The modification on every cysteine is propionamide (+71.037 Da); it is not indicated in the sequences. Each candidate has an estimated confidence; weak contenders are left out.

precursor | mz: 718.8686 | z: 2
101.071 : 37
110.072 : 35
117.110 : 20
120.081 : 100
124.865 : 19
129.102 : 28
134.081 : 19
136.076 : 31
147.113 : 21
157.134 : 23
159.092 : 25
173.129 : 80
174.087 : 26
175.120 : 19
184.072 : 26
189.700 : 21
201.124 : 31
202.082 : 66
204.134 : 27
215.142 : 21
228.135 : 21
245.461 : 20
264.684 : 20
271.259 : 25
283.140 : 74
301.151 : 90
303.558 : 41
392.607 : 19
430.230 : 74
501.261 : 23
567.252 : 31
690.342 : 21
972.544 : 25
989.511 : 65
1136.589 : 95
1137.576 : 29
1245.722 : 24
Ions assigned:
120.081  imm F
1136.589  y10
301.151  b3
283.140  b3-H2O
202.082  b2
989.511  y9
129.102  y1-H2O
204.134  y2
174.087  a2
184.072  b2-H2O
690.342  y6
147.113  y1
Best candidate: NSVFSVLDEEIGK (confidence 0.99)
Mods: none | Chemical formula: C63H101N15O23 | Monoisotopic mass: 1435.7195 Da | Precursor mass error: +2.2 ppm | Protein match: Microtubule actin crosslinking factor 1 (MACF1, A0AAA9T0L5) | Position in protein: 1243-1255 | Neutral mass: 1435.723 Da

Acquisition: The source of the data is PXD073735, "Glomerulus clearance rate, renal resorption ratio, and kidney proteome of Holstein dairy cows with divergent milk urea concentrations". The sample under study is from Bos taurus. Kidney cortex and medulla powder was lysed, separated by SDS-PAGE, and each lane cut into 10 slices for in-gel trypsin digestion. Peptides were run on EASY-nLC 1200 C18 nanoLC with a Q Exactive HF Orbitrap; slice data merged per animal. Experimental condition: strain: German Holstein; material: kidney cortex and medulla; medium: total mixed ration, 15% crude protein. Digest: trypsin. MS/MS acquired on Q Exactive HF.